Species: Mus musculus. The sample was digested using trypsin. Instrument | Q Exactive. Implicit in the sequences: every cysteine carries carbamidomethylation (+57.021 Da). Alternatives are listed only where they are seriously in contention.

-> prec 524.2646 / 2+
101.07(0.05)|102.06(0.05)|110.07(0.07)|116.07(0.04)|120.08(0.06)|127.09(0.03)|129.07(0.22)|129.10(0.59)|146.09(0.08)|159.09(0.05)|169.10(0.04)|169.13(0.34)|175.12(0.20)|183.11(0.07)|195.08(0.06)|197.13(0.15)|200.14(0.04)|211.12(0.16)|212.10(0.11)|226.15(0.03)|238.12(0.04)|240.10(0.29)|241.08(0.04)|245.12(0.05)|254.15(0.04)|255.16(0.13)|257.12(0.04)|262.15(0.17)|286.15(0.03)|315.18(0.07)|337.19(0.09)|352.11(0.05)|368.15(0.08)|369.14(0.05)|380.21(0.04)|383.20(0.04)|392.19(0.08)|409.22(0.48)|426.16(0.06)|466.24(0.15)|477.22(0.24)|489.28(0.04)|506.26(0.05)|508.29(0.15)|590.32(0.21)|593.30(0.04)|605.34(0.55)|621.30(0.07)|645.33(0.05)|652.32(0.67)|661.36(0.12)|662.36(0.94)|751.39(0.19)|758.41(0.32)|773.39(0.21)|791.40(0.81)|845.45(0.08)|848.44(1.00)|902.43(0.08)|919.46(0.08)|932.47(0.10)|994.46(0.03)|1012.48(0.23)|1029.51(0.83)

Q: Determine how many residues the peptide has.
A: Peptide length = 9 residues.

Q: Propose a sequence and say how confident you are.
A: QQEGPVFSR (confident)

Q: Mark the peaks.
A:
ion	m/z
a1	101.07
imm(E)	102.06
imm(F)	120.08
y1	175.12
b2-NH3	240.10
y2-NH3	245.12
GPV internal	254.15
b2	257.12
y2	262.15
b3-H2O	368.15
b3-NH3	369.14
y3-NH3	392.19
y3	409.22
b4-NH3	426.16
y4	508.29
y5	605.34
b6-H2O	621.30
y6-NH3	645.33
y6	662.36
y7-H2O	773.39
y7	791.40
y8-NH3	902.43
y8	919.46
Another precursor seems to contribute: LSSPATLNSR [z=2] - y4 489.28, y5 590.32, y6 661.36, y7 758.41, y8 845.45, y9 932.47